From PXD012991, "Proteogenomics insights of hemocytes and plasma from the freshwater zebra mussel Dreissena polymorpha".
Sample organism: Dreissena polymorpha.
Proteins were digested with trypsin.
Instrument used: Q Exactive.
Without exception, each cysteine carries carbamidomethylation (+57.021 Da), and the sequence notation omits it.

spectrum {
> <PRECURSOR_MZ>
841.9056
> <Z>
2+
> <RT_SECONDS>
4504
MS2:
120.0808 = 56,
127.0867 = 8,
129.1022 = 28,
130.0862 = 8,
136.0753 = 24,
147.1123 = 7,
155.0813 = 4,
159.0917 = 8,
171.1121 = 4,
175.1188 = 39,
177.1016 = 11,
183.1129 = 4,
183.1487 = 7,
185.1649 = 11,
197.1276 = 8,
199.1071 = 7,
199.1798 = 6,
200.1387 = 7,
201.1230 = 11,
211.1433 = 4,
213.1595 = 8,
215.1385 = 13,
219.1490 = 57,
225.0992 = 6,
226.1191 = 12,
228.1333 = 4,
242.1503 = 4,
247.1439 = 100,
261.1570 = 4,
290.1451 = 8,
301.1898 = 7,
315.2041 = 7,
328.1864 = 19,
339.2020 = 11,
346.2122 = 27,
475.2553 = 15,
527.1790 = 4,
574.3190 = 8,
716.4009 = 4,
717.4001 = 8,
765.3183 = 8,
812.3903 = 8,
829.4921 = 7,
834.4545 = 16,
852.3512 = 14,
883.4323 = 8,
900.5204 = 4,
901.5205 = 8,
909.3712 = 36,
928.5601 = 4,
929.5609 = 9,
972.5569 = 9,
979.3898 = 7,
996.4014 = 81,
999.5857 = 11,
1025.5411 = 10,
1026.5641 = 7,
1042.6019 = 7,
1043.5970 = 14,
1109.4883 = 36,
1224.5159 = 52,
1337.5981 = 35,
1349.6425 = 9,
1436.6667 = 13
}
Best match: VFVLDISGSMNTEDR (prob. 99%)
Precursor error: -0.9 ppm | Bonds covered: 10 of 14 | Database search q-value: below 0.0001 | Protein: VWFA domain-containing protein (DPMN_143807, A0A9D4JKC9) | Position in protein: 307-321 | Neutral mass: 1681.797 Da
Ion assignments:
  175.1188 y1+
  290.1451 y2+
  765.3183 y6+
  852.3512 y7+
  909.3712 y8+
  996.4014 y9+
  1109.4883 y10+
  1224.5159 y11+
  1337.5981 y12+
  1436.6667 y13+
  247.1439 b2+
  346.2122 b3+
  574.3190 b5+
  219.1490 a2+
  183.1129 int IS-H2O
  185.1649 int VL-CO
  201.1230 int IS
  213.1595 int VL
  328.1864 int VLD
  475.2553 int FVLD
  120.0808 immonium F